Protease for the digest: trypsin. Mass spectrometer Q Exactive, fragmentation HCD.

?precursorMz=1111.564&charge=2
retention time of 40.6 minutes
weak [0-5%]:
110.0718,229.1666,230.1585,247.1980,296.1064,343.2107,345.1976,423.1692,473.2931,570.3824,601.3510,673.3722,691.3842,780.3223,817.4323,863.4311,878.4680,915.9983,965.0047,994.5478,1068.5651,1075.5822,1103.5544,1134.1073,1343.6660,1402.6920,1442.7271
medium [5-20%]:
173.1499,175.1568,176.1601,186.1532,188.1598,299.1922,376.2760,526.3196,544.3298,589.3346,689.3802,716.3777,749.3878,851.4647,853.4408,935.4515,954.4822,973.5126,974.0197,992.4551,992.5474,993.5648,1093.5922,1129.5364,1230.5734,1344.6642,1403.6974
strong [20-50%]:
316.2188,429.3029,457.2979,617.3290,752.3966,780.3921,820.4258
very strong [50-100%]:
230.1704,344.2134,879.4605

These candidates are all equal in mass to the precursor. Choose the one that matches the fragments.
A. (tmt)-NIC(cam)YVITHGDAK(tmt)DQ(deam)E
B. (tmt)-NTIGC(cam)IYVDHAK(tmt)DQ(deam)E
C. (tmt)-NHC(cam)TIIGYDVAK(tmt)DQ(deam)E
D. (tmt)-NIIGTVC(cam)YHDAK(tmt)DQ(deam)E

A
Ion matches (b and y): 17 for A, 6 for B, 6 for C and 9 for D.

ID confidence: confident
Ion assignments:
  110.0718 immonium H
  230.1704 whole tag
  316.2188 a1
  344.2134 b1
  423.1692 internal C(cam)YV
  429.3029 a2
  457.2979 b2
  473.2931 internal K(tmt)D
  544.3298 internal DAK(tmt)
  589.3346 a3
  601.3510 internal GDAK(tmt)
  617.3290 b3
  673.3722 internal AK(tmt)DQ(deam)
  749.3878 y4
  752.3966 a4
  780.3921 b4
  820.4258 y5
  851.4647 a5
  879.4605 b5
  915.9983 b12++
  935.4515 y6
  965.0047 b13-NH3++
  973.5126 b13++
  974.0197 b13++ isotope
  992.5474 b6
  1075.5822 b7-H2O
  1093.5922 b7
  1129.5364 y8
  1230.5734 y9
  1343.6660 y10
  1344.6642 y10 isotope
  1402.6920 b10
  1403.6974 b10 isotope
  1442.7271 y11